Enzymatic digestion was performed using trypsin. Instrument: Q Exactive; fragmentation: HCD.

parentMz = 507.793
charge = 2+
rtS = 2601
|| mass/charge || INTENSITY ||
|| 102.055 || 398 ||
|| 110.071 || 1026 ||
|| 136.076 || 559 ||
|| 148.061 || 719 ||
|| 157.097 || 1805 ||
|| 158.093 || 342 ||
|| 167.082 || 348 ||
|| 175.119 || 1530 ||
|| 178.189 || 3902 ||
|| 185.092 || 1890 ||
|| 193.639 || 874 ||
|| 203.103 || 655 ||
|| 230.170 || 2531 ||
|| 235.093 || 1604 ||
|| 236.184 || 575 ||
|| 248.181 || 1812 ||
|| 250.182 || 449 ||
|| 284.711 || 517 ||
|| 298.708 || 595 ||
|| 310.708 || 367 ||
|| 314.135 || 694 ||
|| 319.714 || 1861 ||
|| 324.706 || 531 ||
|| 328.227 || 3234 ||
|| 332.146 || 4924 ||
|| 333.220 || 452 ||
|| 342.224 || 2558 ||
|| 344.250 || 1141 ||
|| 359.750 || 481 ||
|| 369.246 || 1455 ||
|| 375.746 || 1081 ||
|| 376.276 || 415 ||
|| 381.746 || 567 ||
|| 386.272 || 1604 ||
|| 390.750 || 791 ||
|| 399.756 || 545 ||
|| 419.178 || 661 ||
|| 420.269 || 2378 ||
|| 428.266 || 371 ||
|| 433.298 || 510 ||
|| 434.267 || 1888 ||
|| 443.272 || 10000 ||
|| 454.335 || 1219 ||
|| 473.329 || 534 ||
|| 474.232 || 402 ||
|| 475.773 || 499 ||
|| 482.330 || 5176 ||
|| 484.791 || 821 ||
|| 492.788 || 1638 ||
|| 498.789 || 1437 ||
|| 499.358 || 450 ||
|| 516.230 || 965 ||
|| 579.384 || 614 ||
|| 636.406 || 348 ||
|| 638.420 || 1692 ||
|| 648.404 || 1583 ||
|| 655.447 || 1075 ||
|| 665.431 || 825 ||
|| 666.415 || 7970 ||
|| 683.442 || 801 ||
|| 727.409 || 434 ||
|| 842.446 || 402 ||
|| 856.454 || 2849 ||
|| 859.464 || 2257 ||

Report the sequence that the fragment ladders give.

Taking the precursor at m/z 507.793 with its charge of 2+, we get a neutral mass of 1013.571 Da.

The y-ion series, read from the C-terminus, with a start of 19.018 (water plus a proton):
y1 148.061: +129.043 = E
y2 235.093: +87.032 = S
y3 332.146: +97.053 = P
y4 419.178: +87.032 = S
y5 516.230: +97.052 = P
Gap between the last y ion and the whole peptide (MH+): 498.35 = a gap, perhaps L/I + R, after taking off the terminal +229.16

b ladder, starting at 1.007 for a proton, read from the N-terminus:
b1 386.272: +385.265 = R with the terminal +229.16
b2 499.358: +113.086 = L/I
b4 683.442: +184.084 = a gap, perhaps P + S
Subtracting water and the last b ion from MH+: 313.13 = a gap of unknown composition

Answer: the peptide is (+229.16)-RLPSPSE, with calculated mass 1013.571 Da. Telling L from I takes more than these masses.

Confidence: very high, 99%
What each peak is: imm(E) = 102.055; y1 = 148.061; whole tag = 230.170; y2 = 235.093; y3-H2O = 314.135; y3 = 332.146; b4-H2O(2+) = 333.220; b4(2+) = 342.224; b5-H2O(2+) = 381.746; b1 = 386.272; b5(2+) = 390.750; y4 = 419.178; b6(2+) = 434.267; b2-NH3 = 482.330; precursor-H2O(2+) = 498.789; b2 = 499.358; y5 = 516.230; b3-NH3 = 579.384; a4 = 655.447; b4-H2O = 665.431; b4-NH3 = 666.415; b4 = 683.442